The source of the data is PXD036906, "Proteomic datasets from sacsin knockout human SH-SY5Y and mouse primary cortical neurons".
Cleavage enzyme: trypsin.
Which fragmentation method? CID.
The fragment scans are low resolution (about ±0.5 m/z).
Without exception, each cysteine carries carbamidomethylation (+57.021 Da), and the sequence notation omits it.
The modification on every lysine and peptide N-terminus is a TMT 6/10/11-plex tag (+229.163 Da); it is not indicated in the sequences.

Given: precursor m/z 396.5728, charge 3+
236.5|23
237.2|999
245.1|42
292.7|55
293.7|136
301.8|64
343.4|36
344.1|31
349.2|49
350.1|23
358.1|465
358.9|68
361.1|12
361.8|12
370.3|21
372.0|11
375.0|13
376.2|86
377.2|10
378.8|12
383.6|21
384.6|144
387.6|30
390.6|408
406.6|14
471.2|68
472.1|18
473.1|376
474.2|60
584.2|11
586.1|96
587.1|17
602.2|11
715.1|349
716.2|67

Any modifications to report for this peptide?
None.

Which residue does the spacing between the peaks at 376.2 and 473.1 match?
The gap is 96.9, which matches proline (P), residue mass 97.1.

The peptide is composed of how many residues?
Residues: 7.

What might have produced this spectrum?
DGAELPK, probability 0.98

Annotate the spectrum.
| m/z | ion |
|---|---|
| 237.2 | y2(2+) or b3(2+) |
| 293.7 | y3(2+) |
| 358.1 | y4(2+) or b5(2+) |
| 376.2 | y1 |
| 377.2 | y1 iso1 |
| 384.6 | y5-H2O(2+) |
| 390.6 | parent-H2O(3+) |
| 473.1 | y2 |
| 474.2 | y2 iso1 |
| 586.1 | y3 |
| 587.1 | y3 iso1 |
| 715.1 | b5 or y4 |

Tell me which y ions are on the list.
y1, y2 and y3.